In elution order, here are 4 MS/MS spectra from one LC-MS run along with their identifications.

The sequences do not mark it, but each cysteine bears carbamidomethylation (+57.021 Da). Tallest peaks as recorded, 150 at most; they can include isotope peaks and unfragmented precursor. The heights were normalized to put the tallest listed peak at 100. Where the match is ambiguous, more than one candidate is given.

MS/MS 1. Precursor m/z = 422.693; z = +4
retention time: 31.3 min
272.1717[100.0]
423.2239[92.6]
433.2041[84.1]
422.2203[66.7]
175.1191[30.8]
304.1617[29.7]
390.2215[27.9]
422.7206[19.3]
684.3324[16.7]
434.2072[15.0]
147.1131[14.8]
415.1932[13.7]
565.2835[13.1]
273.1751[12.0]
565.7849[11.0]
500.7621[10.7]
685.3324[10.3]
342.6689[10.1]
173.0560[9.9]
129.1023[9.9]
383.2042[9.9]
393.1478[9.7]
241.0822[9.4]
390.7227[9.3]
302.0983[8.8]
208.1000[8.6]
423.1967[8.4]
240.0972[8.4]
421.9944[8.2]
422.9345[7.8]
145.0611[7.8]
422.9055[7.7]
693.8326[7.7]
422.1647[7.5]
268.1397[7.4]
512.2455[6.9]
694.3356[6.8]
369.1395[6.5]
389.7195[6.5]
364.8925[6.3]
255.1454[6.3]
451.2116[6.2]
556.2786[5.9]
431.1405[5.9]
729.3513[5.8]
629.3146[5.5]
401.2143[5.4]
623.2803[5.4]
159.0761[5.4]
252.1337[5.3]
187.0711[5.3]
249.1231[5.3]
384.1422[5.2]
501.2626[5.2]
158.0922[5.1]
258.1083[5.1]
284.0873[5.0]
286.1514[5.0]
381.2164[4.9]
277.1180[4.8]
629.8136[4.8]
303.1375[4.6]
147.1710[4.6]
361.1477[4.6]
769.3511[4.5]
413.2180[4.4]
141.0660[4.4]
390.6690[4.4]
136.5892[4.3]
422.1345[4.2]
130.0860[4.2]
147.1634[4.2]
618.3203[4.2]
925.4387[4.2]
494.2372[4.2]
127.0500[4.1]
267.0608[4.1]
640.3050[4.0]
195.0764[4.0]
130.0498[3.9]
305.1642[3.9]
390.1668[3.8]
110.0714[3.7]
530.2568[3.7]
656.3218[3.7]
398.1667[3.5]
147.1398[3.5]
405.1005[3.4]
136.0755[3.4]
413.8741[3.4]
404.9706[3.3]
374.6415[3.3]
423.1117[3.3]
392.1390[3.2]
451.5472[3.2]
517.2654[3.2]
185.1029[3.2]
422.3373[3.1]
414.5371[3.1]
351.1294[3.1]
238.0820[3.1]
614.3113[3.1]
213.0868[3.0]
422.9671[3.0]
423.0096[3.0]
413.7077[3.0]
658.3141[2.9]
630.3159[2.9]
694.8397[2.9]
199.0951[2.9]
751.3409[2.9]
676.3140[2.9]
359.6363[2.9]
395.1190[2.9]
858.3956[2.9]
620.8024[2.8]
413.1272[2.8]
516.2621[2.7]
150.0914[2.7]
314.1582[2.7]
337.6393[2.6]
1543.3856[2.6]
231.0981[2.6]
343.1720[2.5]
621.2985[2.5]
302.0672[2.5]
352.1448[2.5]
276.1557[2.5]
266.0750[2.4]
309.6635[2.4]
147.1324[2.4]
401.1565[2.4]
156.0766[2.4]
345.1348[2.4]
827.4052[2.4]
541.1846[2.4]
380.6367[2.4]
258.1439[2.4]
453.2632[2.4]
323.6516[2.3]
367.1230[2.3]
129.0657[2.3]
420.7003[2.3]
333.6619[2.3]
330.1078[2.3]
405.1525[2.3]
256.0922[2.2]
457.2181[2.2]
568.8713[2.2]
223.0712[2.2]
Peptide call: DGEEQEEPRGKEER (confident, 99%)
Monoisotopic mass: 1686.7445 Da; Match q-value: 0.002
Fragment assignments: 145.0611 a_2 | 158.0922 y_1-NH3 | 173.0560 b_2 | 175.1191 y_1 | 208.1000 y_3-H2O²⁺ | 284.0873 b_3-H2O | 286.1514 y_2-H2O | 302.0983 b_3 | 304.1617 y_2 | 305.1642 y_2 13C | 309.6635 y_5²⁺ | 383.2042 int EPR | 413.1272 b_4-H2O | 415.1932 y_3-H2O | 431.1405 b_4 | 433.2041 y_3 | 434.2072 y_3 13C | 500.7621 y_8²⁺ | 501.2626 y_8²⁺ 13C | 512.2455 int EEPR | 541.1846 b_5-H2O | 556.2786 y_9-H2O²⁺ | 565.2835 y_9²⁺ | 565.7849 y_9²⁺ 13C | 618.3203 y_5 | 620.8024 y_10-NH3²⁺ | 621.2985 y_10-NH3²⁺ 13C | 629.3146 y_10²⁺ | 629.8136 y_10²⁺ 13C | 630.3159 y_10²⁺ 13C2 | 693.8326 y_11²⁺ | 694.3356 y_11²⁺ 13C | 694.8397 y_11²⁺ 13C2

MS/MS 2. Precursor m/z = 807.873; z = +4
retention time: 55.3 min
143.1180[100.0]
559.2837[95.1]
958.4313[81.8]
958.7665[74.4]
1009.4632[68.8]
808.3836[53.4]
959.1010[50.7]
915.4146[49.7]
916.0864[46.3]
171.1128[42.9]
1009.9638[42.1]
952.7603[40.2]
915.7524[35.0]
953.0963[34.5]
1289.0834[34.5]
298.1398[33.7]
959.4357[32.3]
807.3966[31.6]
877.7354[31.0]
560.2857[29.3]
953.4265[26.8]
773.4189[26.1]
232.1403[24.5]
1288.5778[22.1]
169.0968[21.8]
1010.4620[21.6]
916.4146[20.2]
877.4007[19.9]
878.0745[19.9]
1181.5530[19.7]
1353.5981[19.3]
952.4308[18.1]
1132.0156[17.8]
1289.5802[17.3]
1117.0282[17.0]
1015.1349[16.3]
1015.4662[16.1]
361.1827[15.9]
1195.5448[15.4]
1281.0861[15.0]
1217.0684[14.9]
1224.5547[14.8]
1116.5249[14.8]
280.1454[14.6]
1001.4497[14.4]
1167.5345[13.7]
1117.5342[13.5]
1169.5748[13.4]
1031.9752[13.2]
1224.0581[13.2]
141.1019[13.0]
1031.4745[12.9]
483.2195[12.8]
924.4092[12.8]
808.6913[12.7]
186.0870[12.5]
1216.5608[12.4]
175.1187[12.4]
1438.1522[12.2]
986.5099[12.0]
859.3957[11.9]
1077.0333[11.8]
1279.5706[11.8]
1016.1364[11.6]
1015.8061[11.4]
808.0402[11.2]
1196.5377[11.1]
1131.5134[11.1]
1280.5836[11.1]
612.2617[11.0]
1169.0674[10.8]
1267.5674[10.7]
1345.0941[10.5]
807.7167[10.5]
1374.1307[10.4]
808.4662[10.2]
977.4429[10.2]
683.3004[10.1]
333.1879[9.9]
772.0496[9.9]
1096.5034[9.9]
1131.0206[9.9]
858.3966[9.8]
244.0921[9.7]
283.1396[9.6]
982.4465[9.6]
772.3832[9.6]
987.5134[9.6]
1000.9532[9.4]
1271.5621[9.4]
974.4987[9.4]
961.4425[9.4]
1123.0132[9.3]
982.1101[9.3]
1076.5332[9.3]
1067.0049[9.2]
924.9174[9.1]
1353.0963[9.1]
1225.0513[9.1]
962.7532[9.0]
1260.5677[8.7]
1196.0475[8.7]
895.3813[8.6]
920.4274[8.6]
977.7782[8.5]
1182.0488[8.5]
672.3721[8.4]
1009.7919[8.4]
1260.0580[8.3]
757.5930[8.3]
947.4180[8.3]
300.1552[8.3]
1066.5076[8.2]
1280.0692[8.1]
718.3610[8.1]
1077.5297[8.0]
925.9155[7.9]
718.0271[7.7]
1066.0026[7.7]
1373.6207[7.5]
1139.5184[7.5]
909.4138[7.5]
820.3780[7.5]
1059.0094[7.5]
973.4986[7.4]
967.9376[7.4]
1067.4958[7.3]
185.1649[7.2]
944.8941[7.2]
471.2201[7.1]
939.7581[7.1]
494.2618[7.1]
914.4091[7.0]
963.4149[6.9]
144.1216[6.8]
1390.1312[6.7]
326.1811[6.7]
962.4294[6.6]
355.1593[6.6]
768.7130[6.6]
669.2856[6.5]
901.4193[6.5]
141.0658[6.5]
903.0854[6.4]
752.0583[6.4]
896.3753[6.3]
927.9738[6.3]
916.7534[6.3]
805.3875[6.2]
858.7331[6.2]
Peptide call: GGAPAEGEGAAETLPEASRAVENGCCTPKEGR (fairly confident, 90%)
Monoisotopic mass: 3227.4572 Da; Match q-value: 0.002
Fragment assignments: 175.1187 y_1 | 186.0870 b_3 | 232.1403 y_2 | 283.1396 b_4 | 361.1827 y_3 | 483.2195 b_6 | 669.2856 b_8 | 952.4308 y_17-NH3²⁺ | 1000.9532 y_18-NH3²⁺ | 1001.4497 y_18-NH3²⁺ 13C | 1009.4632 y_18²⁺ | 1009.9638 y_18²⁺ 13C | 1010.4620 y_18²⁺ 13C2 | 1015.1349 y_29³⁺ | 1015.4662 y_29³⁺ 13C | 1015.8061 y_29³⁺ 13C2 | 1016.1364 y_29³⁺ 13C3 | 1066.0026 y_19²⁺ | 1066.5076 y_19²⁺ 13C | 1067.0049 y_19²⁺ 13C2 | 1116.5249 y_20²⁺ | 1117.0282 y_20²⁺ 13C | 1117.5342 y_20²⁺ 13C2 | 1216.5608 y_22²⁺ | 1217.0684 y_22²⁺ 13C | 1271.5621 b_26²⁺ | 1373.6207 y_26²⁺ | 1374.1307 y_26²⁺ 13C | 1438.1522 y_27²⁺

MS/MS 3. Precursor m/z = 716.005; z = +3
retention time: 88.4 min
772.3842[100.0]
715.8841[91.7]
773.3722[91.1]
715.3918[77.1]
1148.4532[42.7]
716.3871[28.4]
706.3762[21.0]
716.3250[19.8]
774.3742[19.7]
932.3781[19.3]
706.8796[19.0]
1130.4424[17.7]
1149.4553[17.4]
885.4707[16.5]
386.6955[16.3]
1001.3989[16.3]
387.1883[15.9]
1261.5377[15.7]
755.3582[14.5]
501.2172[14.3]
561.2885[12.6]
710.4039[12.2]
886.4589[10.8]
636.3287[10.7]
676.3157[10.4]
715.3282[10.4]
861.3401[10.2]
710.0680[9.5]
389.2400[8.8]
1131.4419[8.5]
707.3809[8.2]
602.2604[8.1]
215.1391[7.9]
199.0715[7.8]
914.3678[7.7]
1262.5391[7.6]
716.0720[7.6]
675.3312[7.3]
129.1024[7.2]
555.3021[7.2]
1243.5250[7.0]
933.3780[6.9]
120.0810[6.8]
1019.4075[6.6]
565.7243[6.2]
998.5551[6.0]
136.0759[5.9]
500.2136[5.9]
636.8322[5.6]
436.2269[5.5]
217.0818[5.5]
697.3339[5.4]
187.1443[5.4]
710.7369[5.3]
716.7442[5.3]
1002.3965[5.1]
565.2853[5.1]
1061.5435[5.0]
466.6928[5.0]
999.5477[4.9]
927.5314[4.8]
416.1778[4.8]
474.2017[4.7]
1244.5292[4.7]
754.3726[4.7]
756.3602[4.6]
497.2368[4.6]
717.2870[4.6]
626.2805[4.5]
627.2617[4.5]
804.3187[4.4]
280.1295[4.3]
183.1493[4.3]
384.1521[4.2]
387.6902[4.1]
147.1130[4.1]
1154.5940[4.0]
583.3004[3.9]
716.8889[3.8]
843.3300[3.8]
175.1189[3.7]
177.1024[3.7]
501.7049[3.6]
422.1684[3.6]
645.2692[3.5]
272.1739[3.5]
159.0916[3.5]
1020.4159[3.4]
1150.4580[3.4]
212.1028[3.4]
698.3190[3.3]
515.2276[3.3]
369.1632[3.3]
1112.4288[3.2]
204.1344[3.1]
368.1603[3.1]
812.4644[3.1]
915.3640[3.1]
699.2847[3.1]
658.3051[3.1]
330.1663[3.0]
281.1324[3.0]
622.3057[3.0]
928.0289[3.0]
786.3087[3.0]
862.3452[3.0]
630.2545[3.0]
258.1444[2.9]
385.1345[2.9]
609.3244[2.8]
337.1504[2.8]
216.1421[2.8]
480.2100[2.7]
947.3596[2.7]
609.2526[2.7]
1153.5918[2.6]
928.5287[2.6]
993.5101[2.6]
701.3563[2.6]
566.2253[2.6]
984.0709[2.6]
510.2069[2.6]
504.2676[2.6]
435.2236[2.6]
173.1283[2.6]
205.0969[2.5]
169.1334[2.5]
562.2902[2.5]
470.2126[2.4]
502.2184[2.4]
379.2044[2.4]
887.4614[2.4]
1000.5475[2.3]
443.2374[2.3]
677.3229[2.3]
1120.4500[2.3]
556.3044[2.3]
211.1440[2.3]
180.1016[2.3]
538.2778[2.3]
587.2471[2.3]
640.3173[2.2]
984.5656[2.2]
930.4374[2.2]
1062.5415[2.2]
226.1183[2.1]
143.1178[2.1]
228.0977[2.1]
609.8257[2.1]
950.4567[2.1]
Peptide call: SPSMAQDSGASELLPNGDLEK (confident, 98%)
Monoisotopic mass: 2144.9896 Da; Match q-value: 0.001
Fragment assignments: 129.1024 y_1-H2O | 147.1130 y_1 | 183.1493 int LP-CO | 199.0715 int SE-H2O | 211.1440 int LP | 212.1028 int PN | 217.0818 int SE | 258.1444 y_2-H2O | 330.1663 int SEL | 384.1521 int PNGD | 386.6955 y_7²⁺ | 389.2400 y_3 | 443.2374 y_8²⁺ | 474.2017 b_5 | 497.2368 int PNGDL | 504.2676 y_4 | 515.2276 int PSMAQ | 561.2885 y_5 | 562.2902 y_5 13C | 602.2604 b_6 | 626.2805 int PNGDLE | 630.2545 int PSMAQD | 658.3051 y_6-NH3 | 675.3312 y_6 | 754.3726 y_7-H2O | 755.3582 y_7-NH3 | 756.3602 y_7-NH3 13C | 772.3842 y_7 | 786.3087 b_8-H2O | 804.3187 b_8 | 843.3300 b_9-H2O | 861.3401 b_9 | 862.3452 b_9 13C | 885.4707 y_8 | 914.3678 b_10-H2O | 915.3640 b_10-H2O 13C | 932.3781 b_10 | 933.3780 b_10 13C | 998.5551 y_9 | 1001.3989 b_11-H2O | 1002.3965 b_11-H2O 13C | 1019.4075 b_11 | 1020.4159 b_11 13C | 1130.4424 b_12-H2O | 1131.4419 b_12-H2O 13C | 1148.4532 b_12 | 1149.4553 b_12 13C | 1150.4580 b_12 13C2 | 1243.5250 b_13-H2O | 1244.5292 b_13-H2O 13C | 1261.5377 b_13 | 1262.5391 b_13 13C

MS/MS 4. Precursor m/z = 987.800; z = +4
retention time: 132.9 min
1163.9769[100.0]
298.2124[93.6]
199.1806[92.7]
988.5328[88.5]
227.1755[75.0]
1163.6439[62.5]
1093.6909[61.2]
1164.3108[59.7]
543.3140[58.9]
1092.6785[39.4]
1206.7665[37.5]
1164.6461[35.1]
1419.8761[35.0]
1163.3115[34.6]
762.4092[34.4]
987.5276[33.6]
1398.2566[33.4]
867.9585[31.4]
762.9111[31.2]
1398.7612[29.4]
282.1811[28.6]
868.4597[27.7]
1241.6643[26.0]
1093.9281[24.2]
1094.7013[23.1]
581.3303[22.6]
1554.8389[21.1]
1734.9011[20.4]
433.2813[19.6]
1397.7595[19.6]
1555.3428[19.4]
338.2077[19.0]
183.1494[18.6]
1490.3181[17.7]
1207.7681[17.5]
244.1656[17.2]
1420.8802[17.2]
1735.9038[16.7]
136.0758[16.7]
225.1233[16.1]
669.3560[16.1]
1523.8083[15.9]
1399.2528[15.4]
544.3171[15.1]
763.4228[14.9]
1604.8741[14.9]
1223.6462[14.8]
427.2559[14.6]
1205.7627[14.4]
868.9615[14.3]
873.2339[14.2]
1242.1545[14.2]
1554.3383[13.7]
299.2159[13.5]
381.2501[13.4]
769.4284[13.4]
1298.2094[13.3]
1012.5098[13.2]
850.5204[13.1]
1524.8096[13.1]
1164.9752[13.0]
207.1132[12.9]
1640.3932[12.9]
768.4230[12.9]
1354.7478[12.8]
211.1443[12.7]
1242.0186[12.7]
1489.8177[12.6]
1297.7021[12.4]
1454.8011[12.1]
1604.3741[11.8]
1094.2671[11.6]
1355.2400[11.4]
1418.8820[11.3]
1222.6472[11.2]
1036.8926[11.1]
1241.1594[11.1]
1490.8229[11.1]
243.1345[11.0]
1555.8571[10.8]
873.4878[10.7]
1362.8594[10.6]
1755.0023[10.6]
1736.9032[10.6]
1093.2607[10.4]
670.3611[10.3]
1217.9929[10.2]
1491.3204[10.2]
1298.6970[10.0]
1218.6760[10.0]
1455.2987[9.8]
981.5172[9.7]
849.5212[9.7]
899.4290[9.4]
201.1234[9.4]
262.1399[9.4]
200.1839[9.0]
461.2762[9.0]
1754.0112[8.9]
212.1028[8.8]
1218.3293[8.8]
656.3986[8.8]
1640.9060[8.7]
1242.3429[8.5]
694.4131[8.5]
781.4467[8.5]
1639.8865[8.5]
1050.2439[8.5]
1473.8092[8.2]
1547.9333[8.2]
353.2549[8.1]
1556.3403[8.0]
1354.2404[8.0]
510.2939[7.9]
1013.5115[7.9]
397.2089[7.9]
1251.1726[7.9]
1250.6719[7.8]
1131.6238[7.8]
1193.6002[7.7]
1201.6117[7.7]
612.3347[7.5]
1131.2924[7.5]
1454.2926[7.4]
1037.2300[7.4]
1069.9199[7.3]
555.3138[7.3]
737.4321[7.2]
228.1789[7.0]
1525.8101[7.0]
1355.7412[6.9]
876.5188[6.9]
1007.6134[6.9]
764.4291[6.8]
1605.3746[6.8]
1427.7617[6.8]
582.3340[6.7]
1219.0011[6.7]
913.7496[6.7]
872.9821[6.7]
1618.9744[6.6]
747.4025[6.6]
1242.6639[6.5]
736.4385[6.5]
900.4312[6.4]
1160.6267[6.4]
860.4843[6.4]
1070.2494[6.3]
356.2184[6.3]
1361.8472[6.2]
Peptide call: LIAYPIAVEALSLIYNKDLLPNPPKTWEEIPALDK (confident, 99%)
Monoisotopic mass: 3947.1700 Da; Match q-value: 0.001
Fragment assignments: 136.0758 immonium Y | 183.1494 int PI-CO | 199.1806 a_2 | 200.1839 a_2 13C | 201.1234 int LS | 211.1443 int PI | 212.1028 int PN | 225.1233 int EI-H2O | 227.1755 b_2 | 228.1789 b_2 13C | 243.1345 int EI | 262.1399 y_2 | 282.1811 int PIA | 298.2124 b_3 | 299.2159 b_3 13C | 381.2501 int PIAV | 397.2089 int PALD | 433.2813 a_4 | 461.2762 b_4 | 510.2939 int PIAVE | 543.3140 y_5 | 544.3171 y_5 13C | 581.3303 int PIAVEA | 582.3340 int PIAVEA 13C | 656.3986 y_6 | 762.4092 y_13²⁺ | 762.9111 y_13²⁺ 13C | 867.9585 y_15²⁺ | 868.4597 y_15²⁺ 13C | 868.9615 y_15²⁺ 13C2 | 1093.2607 y_29³⁺ | 1163.3115 y_31³⁺ | 1163.6439 y_31³⁺ 13C | 1163.9769 y_31³⁺ 13C2 | 1164.3108 y_31³⁺ 13C3 | 1201.6117 y_10 | 1241.1594 y_21²⁺ | 1241.6643 y_21²⁺ 13C | 1297.7021 y_22²⁺ | 1298.2094 y_22²⁺ 13C | 1354.2404 y_23²⁺ | 1354.7478 y_23²⁺ 13C | 1355.2400 y_23²⁺ 13C2 | 1355.7412 y_23²⁺ 13C3 | 1397.7595 y_24²⁺ | 1398.2566 y_24²⁺ 13C | 1398.7612 y_24²⁺ 13C2 | 1399.2528 y_24²⁺ 13C3 | 1454.2926 y_25²⁺ | 1454.8011 y_25²⁺ 13C | 1455.2987 y_25²⁺ 13C2 | 1489.8177 y_26²⁺ | 1490.3181 y_26²⁺ 13C | 1490.8229 y_26²⁺ 13C2 | 1491.3204 y_26²⁺ 13C3 | 1523.8083 y_13 | 1524.8096 y_13 13C | 1525.8101 y_13 13C2 | 1554.3383 y_27²⁺ | 1554.8389 y_27²⁺ 13C | 1555.3428 y_27²⁺ 13C2 | 1555.8571 y_27²⁺ 13C3 | 1734.9011 y_15 | 1735.9038 y_15 13C | 1736.9032 y_15 13C2

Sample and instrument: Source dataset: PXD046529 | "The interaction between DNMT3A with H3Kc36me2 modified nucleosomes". The sample under study is from Homo sapiens. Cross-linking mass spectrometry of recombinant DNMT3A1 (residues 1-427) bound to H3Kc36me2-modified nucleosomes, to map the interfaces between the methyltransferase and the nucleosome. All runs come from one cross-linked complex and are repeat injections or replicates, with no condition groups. Experimental condition: material: recombinant DNMT3A1 (1-427) in complex with H3Kc36me2 nucleosomes; treatment: EDC/sulfo-NHS cross-linking; extract: gel bands above DNMT3A1 1-427, tryptic digest. Cleaved with trypsin. Note that the instrument was Orbitrap Fusion Lumos.